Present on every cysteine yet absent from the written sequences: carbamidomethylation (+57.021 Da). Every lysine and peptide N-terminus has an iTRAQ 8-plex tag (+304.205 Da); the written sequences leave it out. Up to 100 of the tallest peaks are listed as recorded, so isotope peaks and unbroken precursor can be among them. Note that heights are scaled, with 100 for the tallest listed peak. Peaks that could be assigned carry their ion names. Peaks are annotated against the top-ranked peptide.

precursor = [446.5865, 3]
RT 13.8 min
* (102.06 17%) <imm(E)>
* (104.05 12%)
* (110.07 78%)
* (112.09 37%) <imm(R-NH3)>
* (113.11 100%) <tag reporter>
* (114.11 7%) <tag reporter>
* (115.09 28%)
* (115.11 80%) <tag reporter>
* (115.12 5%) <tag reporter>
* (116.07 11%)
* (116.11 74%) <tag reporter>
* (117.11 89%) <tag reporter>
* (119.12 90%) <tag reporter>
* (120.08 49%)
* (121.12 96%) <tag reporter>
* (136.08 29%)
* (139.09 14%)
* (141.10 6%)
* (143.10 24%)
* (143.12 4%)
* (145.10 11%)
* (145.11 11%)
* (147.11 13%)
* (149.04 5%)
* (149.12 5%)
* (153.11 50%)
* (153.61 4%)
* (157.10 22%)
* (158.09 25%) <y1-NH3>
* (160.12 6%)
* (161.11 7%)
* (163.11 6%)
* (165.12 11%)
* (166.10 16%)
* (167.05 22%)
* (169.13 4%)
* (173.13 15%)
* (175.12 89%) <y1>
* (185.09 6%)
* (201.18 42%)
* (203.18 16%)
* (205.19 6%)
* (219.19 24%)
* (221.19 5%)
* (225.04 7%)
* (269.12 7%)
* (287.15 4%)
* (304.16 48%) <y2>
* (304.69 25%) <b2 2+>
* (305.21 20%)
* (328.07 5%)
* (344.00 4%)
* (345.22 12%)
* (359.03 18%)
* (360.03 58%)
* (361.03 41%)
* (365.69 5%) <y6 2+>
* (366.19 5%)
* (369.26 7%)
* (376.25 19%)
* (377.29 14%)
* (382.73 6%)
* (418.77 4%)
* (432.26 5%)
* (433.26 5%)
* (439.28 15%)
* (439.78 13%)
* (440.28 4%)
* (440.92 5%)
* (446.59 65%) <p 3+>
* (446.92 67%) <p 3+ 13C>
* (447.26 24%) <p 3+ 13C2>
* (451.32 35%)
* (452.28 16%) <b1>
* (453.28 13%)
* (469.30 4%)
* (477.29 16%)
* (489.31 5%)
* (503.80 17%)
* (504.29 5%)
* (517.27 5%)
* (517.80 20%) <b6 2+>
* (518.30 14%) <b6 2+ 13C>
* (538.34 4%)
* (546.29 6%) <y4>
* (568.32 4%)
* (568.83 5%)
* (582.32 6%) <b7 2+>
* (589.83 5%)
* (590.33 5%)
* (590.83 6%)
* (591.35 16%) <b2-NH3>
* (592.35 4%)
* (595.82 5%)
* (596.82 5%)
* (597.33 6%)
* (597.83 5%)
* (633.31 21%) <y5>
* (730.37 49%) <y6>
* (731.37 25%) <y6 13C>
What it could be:
1) FRPSLEER (confidence 99%)
Error: -2.2 ppm | Explained intensity: 53% | Stretches of unproven order: L5-E6

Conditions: Protein cleavage by trypsin. Spectra were acquired on Q Exactive.